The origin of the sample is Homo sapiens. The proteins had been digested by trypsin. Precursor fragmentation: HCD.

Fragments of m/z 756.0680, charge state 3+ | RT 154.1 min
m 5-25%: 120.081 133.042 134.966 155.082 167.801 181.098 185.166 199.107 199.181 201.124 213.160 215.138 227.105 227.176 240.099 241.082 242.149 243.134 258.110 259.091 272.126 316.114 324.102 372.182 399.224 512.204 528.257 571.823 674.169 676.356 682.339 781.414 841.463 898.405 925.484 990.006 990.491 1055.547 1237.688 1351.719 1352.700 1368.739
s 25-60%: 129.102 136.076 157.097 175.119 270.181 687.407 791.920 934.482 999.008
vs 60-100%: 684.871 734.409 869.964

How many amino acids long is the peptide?
20 residues in total.

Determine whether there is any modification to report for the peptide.
Yes, it is modified: carbamylation on the N-terminus.

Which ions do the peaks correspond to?
y1: 175.12
y5: 687.41
y10²⁺: 571.82
y12: 1368.74
y12²⁺: 684.87
y13²⁺: 734.41
y14²⁺: 791.92
y15²⁺: 841.46
y16²⁺: 869.96
y17²⁺: 934.48
y18²⁺: 999.01
y19²⁺: 1055.55
b1: 157.10
b2: 270.18
b3: 399.22
b4: 528.26
y12-NH3: 1351.72
y12-NH3²⁺: 676.36
y17-H2O²⁺: 925.48
y18-H2O²⁺: 990.01
y18-NH3²⁺: 990.49
a1: 129.10
internal-PE-CO: 199.11
internal-IE-CO: 215.14
internal-PE: 227.11
internal-EE-H2O: 241.08
internal-GLA: 242.15
internal-IE: 243.13
internal-EE: 259.09
internal-GVD: 272.13
internal-EEG: 316.11

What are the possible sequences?
[Carbamyl]-LIEEGVDVPEGLAVDWIGRR (prob. 0.90)

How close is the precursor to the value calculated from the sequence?
Calc. m/z 756.0657, error +3.0 ppm.

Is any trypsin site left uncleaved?
1, on the C-terminal side of R19.